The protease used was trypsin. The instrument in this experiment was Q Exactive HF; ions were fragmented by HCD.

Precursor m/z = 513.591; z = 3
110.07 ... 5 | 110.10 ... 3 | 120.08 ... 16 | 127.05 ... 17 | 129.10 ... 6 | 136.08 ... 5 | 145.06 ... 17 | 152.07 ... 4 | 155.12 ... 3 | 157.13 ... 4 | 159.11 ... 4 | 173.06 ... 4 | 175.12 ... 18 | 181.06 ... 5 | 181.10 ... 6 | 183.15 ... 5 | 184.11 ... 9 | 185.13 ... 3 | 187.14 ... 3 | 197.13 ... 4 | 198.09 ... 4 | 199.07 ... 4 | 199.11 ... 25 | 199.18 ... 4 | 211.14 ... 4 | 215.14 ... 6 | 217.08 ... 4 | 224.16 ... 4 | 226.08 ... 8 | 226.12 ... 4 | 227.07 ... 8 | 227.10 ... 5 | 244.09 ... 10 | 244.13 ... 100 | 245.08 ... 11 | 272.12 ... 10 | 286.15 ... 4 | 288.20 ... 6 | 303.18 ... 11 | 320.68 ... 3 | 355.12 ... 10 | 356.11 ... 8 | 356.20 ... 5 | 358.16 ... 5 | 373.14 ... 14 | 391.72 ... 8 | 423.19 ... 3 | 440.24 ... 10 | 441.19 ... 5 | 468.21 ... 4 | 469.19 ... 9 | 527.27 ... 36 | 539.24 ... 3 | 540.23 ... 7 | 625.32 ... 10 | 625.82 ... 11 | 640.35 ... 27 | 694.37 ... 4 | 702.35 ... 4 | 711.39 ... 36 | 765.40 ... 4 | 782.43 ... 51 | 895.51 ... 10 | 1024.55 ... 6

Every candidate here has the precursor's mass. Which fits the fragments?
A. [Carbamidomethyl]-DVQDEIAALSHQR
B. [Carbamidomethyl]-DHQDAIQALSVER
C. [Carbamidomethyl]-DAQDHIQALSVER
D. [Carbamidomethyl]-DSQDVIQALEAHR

Choice A ([Carbamidomethyl]-DVQDEIAALSHQR). How many b and y ions match? 14 for A, 2 for B, 3 for C and 3 for D.

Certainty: 0.85
Peak identities: immonium H = 110.07, a1+ = 145.06, int. IA-CO = 157.13, b1+ = 173.06, y1+ = 175.12, int. IA = 185.13, int. DE-CO = 217.08, int. DE-H2O = 227.07, int. QD = 244.09, a2+ = 244.13, int. DE = 245.08, b2+ = 272.12, y2-NH3+ = 286.15, y2+ = 303.18, y5++ = 320.68, int. QDE-H2O = 355.12, y6++ = 356.20, int. DEI = 358.16, int. QDE = 373.14, y7++ = 391.72, y3+ = 440.24, y4+ = 527.27, y11-H2O++ = 625.32, y11-NH3++ = 625.82, y5+ = 640.35, y6-NH3+ = 694.37, y6+ = 711.39, y7-NH3+ = 765.40, y7+ = 782.43, y8+ = 895.51, y9+ = 1024.55